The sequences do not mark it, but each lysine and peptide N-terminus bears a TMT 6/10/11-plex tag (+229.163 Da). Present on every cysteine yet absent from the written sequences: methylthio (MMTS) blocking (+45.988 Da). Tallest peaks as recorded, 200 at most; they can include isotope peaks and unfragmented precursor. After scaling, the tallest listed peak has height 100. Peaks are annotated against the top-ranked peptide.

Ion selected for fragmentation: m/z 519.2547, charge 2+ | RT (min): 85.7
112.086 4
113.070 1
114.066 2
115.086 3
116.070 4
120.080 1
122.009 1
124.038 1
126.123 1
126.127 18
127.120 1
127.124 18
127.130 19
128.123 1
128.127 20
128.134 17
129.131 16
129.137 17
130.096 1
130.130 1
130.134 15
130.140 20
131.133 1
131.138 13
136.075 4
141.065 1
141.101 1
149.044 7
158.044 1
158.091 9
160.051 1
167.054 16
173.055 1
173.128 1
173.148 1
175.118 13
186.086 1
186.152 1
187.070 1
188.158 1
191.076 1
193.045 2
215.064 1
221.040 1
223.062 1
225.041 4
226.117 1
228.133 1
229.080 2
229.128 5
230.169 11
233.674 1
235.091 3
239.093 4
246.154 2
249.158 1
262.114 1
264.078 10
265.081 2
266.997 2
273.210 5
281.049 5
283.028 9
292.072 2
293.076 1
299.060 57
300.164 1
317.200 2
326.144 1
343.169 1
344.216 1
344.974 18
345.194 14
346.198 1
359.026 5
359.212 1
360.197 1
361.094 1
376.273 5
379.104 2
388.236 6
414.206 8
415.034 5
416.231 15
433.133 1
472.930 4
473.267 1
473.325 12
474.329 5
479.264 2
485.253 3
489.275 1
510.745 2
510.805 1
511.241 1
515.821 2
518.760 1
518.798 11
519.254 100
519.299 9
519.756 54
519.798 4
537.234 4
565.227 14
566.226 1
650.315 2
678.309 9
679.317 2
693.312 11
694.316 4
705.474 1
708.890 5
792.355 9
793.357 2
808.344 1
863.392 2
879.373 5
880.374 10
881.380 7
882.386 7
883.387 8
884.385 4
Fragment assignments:
| m/z | ion |
|---|---|
| 175.12 | y1+ |
| 246.15 | y2+ |
| 360.20 | y3+ |
| 693.31 | y6+ |
| 345.19 | b1+ |
| 416.23 | b2+ |
| 565.23 | b3+ |
| 678.31 | b4+ |
| 792.36 | b5+ |
| 863.39 | b6+ |
| 158.09 | y1-NH3+ |
| 229.13 | y2-NH3+ |
| 343.17 | y3-NH3+ |
| 317.20 | a1+ |
| 388.24 | a2+ |
| 537.23 | a3+ |
| 650.32 | a4+ |
| 510.75 | precursor-NH3++ |
| 519.25 | precursor++ |
| 112.09 | imm. R-NH3 |
| 230.17 | tag ion |
| 126.12 | reporter |
| 126.13 | reporter |
| 127.12 | reporter |
| 127.12 | reporter |
| 127.13 | reporter |
| 128.12 | reporter |
| 128.13 | reporter |
| 128.13 | reporter |
| 129.13 | reporter |
| 129.14 | reporter |
| 130.13 | reporter |
| 130.13 | reporter |
| 130.14 | reporter |
| 131.13 | reporter |
| 131.14 | reporter |
| 346.20 | b1+ iso1 |
| 519.76 | precursor++ iso1 |
| 566.23 | b3+ iso1 |
| 679.32 | b4+ iso1 |
| 694.32 | y6+ iso1 |
| 793.36 | b5+ iso1 |
Top candidate: DACLNAR
Match confidence: 99%
Molecular formula: C38[13C]4H73N12[15N]O13S2 | Error: -4.6 ppm | Explained intensity: 59% | Precursor neutral mass: 1036.495 Da | Order not shown by the fragments: none

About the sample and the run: Organisms in this study: Mus musculus and Rattus norvegicus. Proteolysis: trypsin. Mass spectrometer used: Q Exactive HF.